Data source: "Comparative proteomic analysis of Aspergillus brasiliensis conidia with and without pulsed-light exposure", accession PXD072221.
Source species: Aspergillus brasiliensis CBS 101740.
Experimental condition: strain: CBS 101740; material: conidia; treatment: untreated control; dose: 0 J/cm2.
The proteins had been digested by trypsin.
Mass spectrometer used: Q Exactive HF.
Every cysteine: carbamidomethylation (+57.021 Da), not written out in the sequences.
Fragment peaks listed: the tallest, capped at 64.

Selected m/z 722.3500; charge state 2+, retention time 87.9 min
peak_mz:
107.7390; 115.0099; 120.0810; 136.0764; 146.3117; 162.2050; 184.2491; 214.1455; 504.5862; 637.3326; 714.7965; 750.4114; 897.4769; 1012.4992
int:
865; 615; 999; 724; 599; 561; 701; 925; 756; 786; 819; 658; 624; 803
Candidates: {"ASLCDFIDSFIR": 0.90}
PTMs: only the fixed ones
Molecular formula: C64H98N16O20S
Explained intensity: 37%
Cleavages seen: 4 of 11
Residues whose order the peaks leave open: A1-C4, D8-R12
Peak annotations:
immonium F	120.0810
y8	1012.4992
y5	637.3326
y6	750.4114
y7	897.4769